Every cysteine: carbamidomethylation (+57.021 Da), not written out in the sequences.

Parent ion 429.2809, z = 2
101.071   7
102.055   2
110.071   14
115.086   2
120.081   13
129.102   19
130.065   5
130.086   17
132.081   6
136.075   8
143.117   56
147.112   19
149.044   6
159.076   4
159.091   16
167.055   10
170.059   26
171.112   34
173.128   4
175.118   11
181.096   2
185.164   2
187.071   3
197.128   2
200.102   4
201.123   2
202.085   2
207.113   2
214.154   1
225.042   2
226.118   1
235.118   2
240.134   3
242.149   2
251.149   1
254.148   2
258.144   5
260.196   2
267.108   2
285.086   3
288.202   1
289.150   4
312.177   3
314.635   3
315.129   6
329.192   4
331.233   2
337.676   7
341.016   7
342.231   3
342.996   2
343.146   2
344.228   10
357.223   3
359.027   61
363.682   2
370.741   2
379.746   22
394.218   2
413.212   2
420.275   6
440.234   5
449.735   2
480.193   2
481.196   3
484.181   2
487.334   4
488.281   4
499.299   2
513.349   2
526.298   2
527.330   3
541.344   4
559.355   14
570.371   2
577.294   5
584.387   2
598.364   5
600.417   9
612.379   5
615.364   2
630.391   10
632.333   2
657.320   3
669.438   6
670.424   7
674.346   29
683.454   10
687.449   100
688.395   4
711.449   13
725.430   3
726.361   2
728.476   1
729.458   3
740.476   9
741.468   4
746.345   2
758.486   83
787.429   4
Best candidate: VASLIARK
Est. probability: 0.50
Other contenders: VATVRALK [0.30]
More than one peptide fits the precursor and some of the fragments.
Observed mass: 856.547 Da
Labelled peaks, taking the likeliest candidate: 129.10 y1-H2O | 130.09 y1-NH3 | 143.12 a2 | 147.11 y1 | 159.08 int(AS) | 171.11 b2 | 173.13 int(SL-CO) | 201.12 int(SL) | 240.13 b3-H2O | 258.14 b3 | 344.23 y6++ | 357.22 y3-NH3 | 370.74 y7-H2O++ | 379.75 y7++ | 420.28 precursor-H2O++ | 487.33 y4 | 600.42 y5 | 669.44 y6-H2O | 670.42 y6-NH3 | 683.45 a7 | 687.45 y6 | 711.45 b7 | 740.48 y7-H2O | 758.49 y7

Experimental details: Cleaved with trypsin. The instrument used was Q Exactive HF-X.